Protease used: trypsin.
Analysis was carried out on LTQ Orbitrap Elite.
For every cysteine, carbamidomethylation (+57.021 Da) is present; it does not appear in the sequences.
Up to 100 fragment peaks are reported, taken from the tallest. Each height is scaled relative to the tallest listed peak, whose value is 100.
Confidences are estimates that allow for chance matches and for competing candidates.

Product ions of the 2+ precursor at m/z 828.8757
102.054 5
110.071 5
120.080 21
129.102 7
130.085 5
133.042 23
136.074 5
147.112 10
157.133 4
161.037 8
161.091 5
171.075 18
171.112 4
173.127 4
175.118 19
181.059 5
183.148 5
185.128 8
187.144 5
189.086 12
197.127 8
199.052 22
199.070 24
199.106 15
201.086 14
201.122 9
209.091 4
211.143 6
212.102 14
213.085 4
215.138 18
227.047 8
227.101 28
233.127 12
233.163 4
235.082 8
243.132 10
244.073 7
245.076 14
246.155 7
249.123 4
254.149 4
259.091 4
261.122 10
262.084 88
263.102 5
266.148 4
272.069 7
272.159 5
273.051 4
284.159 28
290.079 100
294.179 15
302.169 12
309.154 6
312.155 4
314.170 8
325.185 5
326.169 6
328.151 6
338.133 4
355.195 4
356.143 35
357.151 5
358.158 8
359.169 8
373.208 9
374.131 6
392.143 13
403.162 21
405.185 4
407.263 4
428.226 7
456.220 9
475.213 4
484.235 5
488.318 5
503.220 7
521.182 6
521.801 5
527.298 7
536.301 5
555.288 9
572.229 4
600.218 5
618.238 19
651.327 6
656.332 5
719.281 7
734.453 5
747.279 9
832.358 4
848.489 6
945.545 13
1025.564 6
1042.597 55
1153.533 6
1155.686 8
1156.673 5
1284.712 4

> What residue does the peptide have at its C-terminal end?
It is lysine (K).

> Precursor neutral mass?
1655.737 Da, obtained as 2 × (m/z − 1.00728).

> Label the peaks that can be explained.
102.054 (E immonium); 120.080 (F immonium); 129.102 (y1-H2O); 130.085 (y1-NH3); 133.042 (a1); 147.112 (y1); 262.084 (a2); 272.069 (b2-H2O); 290.079 (b2); 294.179 (y2); 328.151 (TPE internal); 338.133 (PEE-H2O internal); 356.143 (PEE internal); 358.158 (DEL internal); 374.131 (EFD-H2O internal); 392.143 (EFD internal); 403.162 (b3); 407.263 (y3); 521.182 (EEFD internal); 536.301 (y4); 618.238 (PEEFD internal); 651.327 (y5); 747.279 (PEEFDE internal); 1153.533 (y9)

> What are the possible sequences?
CELTPEEFDELFK
Conf.: 99%
Runners-up: none in contention

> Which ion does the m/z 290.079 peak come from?
Assignment for m/z 290.079: b2, i.e. the first 2 residues (CE), charge 1+.

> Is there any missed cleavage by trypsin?
Count: 0.

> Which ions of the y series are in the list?
y1, y2, y3, y4, y5 and y9.